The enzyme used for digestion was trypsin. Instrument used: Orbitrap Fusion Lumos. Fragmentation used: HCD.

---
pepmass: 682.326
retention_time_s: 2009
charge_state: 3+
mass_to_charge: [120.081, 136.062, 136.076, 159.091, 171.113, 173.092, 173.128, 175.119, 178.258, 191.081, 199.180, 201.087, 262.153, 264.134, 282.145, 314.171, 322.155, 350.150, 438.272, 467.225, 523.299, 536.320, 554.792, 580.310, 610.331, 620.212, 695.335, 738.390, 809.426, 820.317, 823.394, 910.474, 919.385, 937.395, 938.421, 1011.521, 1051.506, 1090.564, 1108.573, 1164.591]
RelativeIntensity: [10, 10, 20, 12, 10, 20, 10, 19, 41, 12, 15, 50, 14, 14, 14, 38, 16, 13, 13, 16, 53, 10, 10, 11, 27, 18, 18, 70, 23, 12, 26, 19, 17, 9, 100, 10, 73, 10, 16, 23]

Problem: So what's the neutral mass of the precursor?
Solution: 2043.956 Da, found by subtracting 1.00728 from the m/z and multiplying the difference by 3.

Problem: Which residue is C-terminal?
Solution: R = arginine.

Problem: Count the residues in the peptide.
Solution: 19 amino acid residues.

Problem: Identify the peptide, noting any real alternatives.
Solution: YWEEETVPTTAGASPGPPR
Estimated probability: 99%

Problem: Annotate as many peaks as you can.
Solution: {"136.076": "imm(Y)", "159.091": "imm(W)", "175.119": "y1", "262.153": "y5++", "322.155": "a2", "350.150": "b2", "523.299": "y5", "554.792": "y12++", "610.331": "y6", "738.390": "y8", "809.426": "y9", "820.317": "b6-H2O", "910.474": "y10", "919.385": "b7-H2O", "937.395": "b7", "1011.521": "y11", "1090.564": "y12-H2O", "1108.573": "y12"}

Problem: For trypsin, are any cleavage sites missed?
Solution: No missed sites.

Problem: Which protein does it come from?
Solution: WD repeat-containing protein 46 (WDR46, O15213), residues 28 to 46.

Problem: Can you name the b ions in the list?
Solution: b2 and b7.

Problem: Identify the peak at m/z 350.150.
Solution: Identity of m/z 350.150: b2 - the first 2 residues (YW), charge 1+.